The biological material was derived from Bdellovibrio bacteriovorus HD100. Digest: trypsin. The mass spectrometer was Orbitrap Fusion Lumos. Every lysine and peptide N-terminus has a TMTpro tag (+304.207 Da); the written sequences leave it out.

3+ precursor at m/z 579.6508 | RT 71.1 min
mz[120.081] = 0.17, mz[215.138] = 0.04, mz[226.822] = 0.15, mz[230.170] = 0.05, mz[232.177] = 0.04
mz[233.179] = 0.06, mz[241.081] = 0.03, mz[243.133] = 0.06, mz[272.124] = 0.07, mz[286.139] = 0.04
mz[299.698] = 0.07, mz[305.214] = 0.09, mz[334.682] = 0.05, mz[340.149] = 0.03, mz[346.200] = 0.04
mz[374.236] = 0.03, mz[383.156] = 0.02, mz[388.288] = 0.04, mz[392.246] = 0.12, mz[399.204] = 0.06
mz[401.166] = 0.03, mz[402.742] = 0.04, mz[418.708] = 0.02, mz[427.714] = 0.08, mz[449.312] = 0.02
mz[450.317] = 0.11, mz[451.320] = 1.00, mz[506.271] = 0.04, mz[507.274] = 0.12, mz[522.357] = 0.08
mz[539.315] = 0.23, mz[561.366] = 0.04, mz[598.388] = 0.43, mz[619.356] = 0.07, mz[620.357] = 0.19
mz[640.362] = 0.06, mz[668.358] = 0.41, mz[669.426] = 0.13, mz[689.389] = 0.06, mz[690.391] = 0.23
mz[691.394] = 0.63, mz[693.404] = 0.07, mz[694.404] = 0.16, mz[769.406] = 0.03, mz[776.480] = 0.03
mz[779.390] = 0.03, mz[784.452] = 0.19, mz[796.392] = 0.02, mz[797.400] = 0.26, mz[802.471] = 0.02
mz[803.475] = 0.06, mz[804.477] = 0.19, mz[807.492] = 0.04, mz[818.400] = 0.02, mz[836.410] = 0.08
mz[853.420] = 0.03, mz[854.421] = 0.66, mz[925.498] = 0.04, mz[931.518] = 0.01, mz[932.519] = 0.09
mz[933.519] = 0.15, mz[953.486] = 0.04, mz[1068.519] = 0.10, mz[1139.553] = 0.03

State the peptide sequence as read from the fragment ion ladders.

The precursor ion at m/z 579.6508 carries charge 3+, so its neutral mass is 1735.931 Da.

Take water plus a proton (19.018) as the start and read the y series from the C-terminus:
y1 451.320: +432.302 = K(+304.21)
y2 598.388: +147.068 = F
y3 669.426: +71.038 = A
y4 784.452: +115.026 = D
From the final y ion to the full peptide (MH+): 952.49 = a gap, left open

For the b series, read from the N-terminus and start from a proton (1.007):
b1 392.246: +391.239 = S with the terminal +304.21
b2 539.315: +147.069 = F
b3 668.358: +129.043 = E
b4 797.400: +129.042 = E
b5 854.421: +57.021 = G
b6 953.486: +99.065 = V
b7 1068.519: +115.033 = D
b8 1139.553: +71.034 = A
The whole peptide (MH+ - H2O) lies 579.37 above the last b ion, matching tentatively F + K(+304.21), order unknown

SFEEGVDAFK, calculated mass 1735.928 Da, is the peptide that was matched.

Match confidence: 99%
Peak annotations: 120.081 (immonium F), 272.124 (internal GVD), 286.139 (internal EGV), 299.698 (y2++), 305.214 (intact tag), 392.246 (b1), 401.166 (internal EGVD), 451.320 (y1), 539.315 (b2), 598.388 (y2), 640.362 (a3), 668.358 (b3), 669.426 (y3), 769.406 (a4), 779.390 (b4-H2O), 784.452 (y4), 797.400 (b4), 836.410 (b5-H2O), 854.421 (b5), 925.498 (a6), 953.486 (b6), 1068.519 (b7), 1139.553 (b8)